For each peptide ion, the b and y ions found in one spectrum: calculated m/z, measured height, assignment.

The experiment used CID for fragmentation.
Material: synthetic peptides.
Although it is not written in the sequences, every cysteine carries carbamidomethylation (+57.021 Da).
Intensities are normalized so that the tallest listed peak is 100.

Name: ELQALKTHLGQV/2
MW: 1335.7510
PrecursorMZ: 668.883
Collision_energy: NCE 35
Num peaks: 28
243.134 3 b2
246.145 6 y2
303.166 11 y3
342.208 1 b6^2+
371.193 16 b3
391.730 2 y7^2+
416.250 21 y4
442.230 24 b4
448.272 1 y8^2+
461.261 7 b8^2+
483.790 8 y9^2+
517.803 19 b9^2+
546.314 25 b10^2+
547.819 61 y10^2+
553.309 29 y5
555.314 47 b5
604.362 20 y11^2+
610.343 64 b11^2+
654.357 56 y6
683.409 3 b6
782.452 100 y7
784.456 15 b7
895.536 53 y8
921.515 38 b8
966.573 68 y9
1034.599 48 b9
1091.621 20 b10
1094.632 10 y10

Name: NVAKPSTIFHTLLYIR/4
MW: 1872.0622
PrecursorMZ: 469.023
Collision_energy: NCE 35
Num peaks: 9
214.119 5 b2
451.266 6 y3
531.808 5 y8^2+
548.301 11 b10^2+
553.991 100 y14^3+
564.350 1 y4
587.014 4 y15^3+
588.350 2 y9^2+
730.917 9 y12^2+

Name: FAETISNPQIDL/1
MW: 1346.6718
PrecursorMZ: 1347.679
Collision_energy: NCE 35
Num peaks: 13
449.203 1 b4
488.271 1 y4
562.287 6 b5
585.324 97 y5
699.367 18 y6
763.362 22 b7
786.399 18 y7
899.483 7 y8
988.473 21 b9
1000.531 11 y9
1101.557 100 b10
1129.573 5 y10
1216.584 60 b11

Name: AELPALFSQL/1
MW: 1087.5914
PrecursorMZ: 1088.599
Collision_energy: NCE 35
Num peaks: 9
482.261 4 b5
494.261 3 y4
595.345 22 b6
607.345 9 y5
742.413 69 b7
775.435 94 y7
829.445 30 b8
888.519 36 y8
957.504 100 b9

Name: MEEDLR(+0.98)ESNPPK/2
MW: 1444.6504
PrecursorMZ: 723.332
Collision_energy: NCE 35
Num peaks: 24
244.166 10 y2
261.090 10 b2
341.218 100 y3
390.133 7 b3
455.261 15 y4
505.160 9 b4
542.293 28 y5
593.291 10 y10^2+
601.753 3 b10^2+
618.244 26 b5
650.280 2 b11^2+
657.812 4 y11^2+
671.336 51 y6
775.329 14 b6
828.421 39 y7
904.372 12 b7
941.505 13 y8
991.404 8 b8
1056.532 15 y9
1105.447 85 b9
1185.575 26 y10
1202.499 7 b10
1299.552 1 b11
1314.617 2 y11

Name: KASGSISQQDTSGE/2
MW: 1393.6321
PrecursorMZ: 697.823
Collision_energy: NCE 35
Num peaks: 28
205.082 4 y2
287.171 4 b3
292.114 18 y3
344.193 1 b4
393.162 10 y4
431.225 10 b5
444.233 3 b9^2+
501.746 3 b10^2+
508.189 29 y5
544.309 100 b6
552.270 12 b11^2+
595.786 32 b12^2+
624.297 75 b13^2+
631.341 29 b7
636.247 47 y6
759.400 56 b8
764.306 25 y7
851.338 93 y8
887.458 53 b9
964.422 12 y9
1002.485 29 b10
1051.454 9 y10
1103.533 63 b11
1108.475 15 y11
1190.565 24 b12
1195.507 16 y12
1247.586 10 b13
1266.544 7 y13

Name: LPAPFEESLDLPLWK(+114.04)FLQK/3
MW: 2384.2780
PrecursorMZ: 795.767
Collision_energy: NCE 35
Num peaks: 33
275.171 3 y2
282.181 4 b3
388.255 5 y3
389.235 2 y5^2+
482.274 12 y6^2+
526.302 2 b5
535.324 21 y4
538.816 2 y7^2+
587.343 100 y8^2+
643.885 25 y9^2+
655.345 18 b6
777.462 29 y5
784.388 2 b7
801.456 2 y12^2+
871.420 6 b8
925.988 1 b15^2+
930.499 2 y14^2+
963.541 38 y6
984.504 4 b9
999.522 2 b16^2+
1004.033 3 y15^2+
1056.064 1 b17^2+
1076.625 11 y7
1099.531 50 b10
1120.094 2 b18^2+
1136.604 5 y18^2+
1173.678 35 y8
1212.615 37 b11
1286.762 2 y9
1309.667 1 b12
1401.789 2 y10
1422.751 10 b13
1608.831 4 b14

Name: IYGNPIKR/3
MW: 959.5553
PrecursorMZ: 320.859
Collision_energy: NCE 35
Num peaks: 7
257.179 3 y4^2+
277.155 7 b2
303.214 2 y2
314.200 2 y5^2+
342.711 65 y6^2+
424.243 100 y7^2+
513.351 2 y4

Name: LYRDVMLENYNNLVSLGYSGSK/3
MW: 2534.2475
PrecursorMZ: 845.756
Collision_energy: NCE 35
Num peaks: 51
291.166 3 y3
356.187 1 y7^2+
378.198 9 y4
389.699 2 b6^2+
399.703 1 y8^2+
433.256 4 b3
446.241 1 b7^2+
449.237 2 y9^2+
505.779 3 y10^2+
510.763 2 b8^2+
541.262 11 y5
548.283 4 b4
562.801 2 y11^2+
567.784 4 b9^2+
598.283 48 y6
619.822 7 y12^2+
647.351 6 b5
649.316 11 b10^2+
701.354 7 y13^2+
706.337 10 b11^2+
711.367 21 y7
758.376 7 y14^2+
763.359 23 b12^2+
778.392 13 b6
798.399 100 y8
819.901 81 b13^2+
822.897 16 y15^2+
869.435 36 b14^2+
879.439 10 y16^2+
891.476 10 b7
897.468 70 y9
912.951 5 b15^2+
944.959 4 y17^2+
969.493 22 b16^2+
994.493 4 y18^2+
998.004 20 b17^2+
1010.552 16 y10
1020.518 11 b8
1052.007 3 y19^2+
1079.536 11 b18^2+
1123.052 6 b19^2+
1124.595 14 y11
1130.057 3 y20^2+
1134.561 6 b9
1151.562 6 b20^2+
1195.078 2 b21^2+
1211.589 1 y21^2+
1238.638 8 y12
1297.625 3 b10
1401.701 2 y13
1411.667 1 b11

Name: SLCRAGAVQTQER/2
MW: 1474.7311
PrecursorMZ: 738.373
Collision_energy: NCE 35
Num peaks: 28
304.162 2 y2
323.160 3 b6^2+
361.154 10 b3
380.701 3 y6^2+
432.220 10 y3
472.243 5 b9^2+
480.249 3 y9^2+
517.255 36 b4
522.766 2 b10^2+
533.268 21 y4
558.299 26 y10^2+
588.292 5 b5
638.315 18 y11^2+
645.314 13 b6
651.317 10 b12^2+
661.326 39 y5
694.857 7 y12^2+
716.351 80 b7
760.395 26 y6
815.419 44 b8
831.432 20 y7
888.453 74 y8
943.478 36 b9
959.490 100 y9
1044.526 20 b10
1115.592 3 y10
1172.584 16 b11
1301.627 56 b12

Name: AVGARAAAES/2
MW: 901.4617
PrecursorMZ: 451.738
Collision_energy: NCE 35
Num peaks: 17
171.113 17 b2
228.134 1 b3
235.092 7 y2
299.171 3 b4
306.130 13 y3
334.696 3 b8^2+
366.685 8 y8^2+
377.167 4 y4
399.217 100 b9^2+
416.220 3 y9^2+
526.310 3 b6
597.347 35 b7
604.305 6 y6
668.384 31 b8
675.342 2 y7
732.363 74 y8
797.426 27 b9

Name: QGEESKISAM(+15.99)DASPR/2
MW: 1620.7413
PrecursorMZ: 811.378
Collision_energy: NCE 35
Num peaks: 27
272.172 7 y2
359.204 10 y3
430.241 76 y4
444.173 5 b4
531.205 2 b5
539.248 5 b10^2+
545.268 7 y5
546.279 5 y10^2+
589.795 24 y11^2+
654.317 14 y12^2+
659.299 10 b6
692.303 10 y6
718.838 5 y13^2+
747.349 14 y14^2+
763.340 33 y7
772.384 24 b7
850.372 100 y8
859.416 2 b8
930.453 5 b9
963.456 48 y9
1091.551 14 y10
1178.583 17 y11
1192.515 26 b11
1263.552 5 b12
1307.626 5 y12
1350.584 5 b13
1447.637 2 b14